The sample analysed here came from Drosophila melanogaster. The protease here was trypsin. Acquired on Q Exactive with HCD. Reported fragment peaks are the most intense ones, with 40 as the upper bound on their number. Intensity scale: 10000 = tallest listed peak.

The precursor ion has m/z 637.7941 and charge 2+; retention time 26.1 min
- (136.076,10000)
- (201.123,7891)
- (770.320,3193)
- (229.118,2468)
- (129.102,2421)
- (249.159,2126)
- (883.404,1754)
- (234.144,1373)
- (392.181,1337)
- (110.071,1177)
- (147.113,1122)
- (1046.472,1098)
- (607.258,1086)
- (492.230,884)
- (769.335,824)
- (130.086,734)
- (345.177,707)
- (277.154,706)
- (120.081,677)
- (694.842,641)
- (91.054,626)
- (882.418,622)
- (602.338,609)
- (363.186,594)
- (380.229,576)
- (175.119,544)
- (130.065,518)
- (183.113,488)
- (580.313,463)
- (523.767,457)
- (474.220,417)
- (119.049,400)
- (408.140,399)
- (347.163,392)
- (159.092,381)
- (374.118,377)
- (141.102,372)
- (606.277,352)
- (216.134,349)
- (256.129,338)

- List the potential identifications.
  {"DLYLYN(deam)EESK": "very high"}

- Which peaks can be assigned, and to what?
  129.102 is y1-H2O | 130.086 is y1-NH3 | 136.076 is Y immonium | 147.113 is y1 | 201.123 is a2 | 216.134 is y2-H2O | 229.118 is b2 | 234.144 is y2 | 249.159 is internal LY-CO | 277.154 is internal LY | 345.177 is y3-H2O | 363.186 is y3 | 374.118 is internal N(deam)EE | 392.181 is b3 | 408.140 is internal YN(deam)E | 474.220 is y4-H2O | 492.230 is y4 | 607.258 is y5 | 770.320 is y6 | 883.404 is y7 | 1046.472 is y8

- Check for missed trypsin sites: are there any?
  Missed sites: 0.

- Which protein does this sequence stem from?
  Larval serum protein 1 alpha chain (Lsp1alpha, P11995), residues 304 to 313.